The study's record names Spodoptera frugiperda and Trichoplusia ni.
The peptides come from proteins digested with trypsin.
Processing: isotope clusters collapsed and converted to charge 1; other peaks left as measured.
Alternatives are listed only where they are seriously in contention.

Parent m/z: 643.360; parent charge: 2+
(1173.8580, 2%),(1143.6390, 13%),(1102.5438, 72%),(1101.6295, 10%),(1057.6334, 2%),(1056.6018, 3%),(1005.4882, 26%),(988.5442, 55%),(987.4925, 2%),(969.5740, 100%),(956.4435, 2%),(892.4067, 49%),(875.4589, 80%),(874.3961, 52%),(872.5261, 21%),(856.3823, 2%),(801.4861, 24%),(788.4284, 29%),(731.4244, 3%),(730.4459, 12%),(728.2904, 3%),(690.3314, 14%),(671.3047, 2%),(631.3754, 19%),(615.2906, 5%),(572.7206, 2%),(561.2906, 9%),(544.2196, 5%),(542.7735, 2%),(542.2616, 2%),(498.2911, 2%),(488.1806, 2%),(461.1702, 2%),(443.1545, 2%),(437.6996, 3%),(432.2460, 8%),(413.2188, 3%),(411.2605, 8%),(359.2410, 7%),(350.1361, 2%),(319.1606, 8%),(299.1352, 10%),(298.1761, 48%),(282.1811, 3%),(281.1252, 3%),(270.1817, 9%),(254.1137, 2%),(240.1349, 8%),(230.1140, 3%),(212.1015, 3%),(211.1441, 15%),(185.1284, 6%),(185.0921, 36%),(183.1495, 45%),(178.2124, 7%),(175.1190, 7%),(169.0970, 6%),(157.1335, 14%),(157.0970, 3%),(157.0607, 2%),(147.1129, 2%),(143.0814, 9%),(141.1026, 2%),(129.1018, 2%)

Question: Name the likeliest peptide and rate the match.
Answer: AASSPAAVTELLR 99%

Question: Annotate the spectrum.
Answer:
| m/z | ion |
|---|---|
| 143.0814 | b2 |
| 175.1190 | y1 |
| 212.1015 | b3-H2O |
| 230.1140 | b3 |
| 240.1349 | int. PAA |
| 299.1352 | b4-H2O |
| 631.3754 | y5 |
| 730.4459 | y6 |
| 801.4861 | y7 |
| 872.5261 | y8 |
| 969.5740 | y9 |
| 1056.6018 | y10 |
| 1143.6390 | y11 |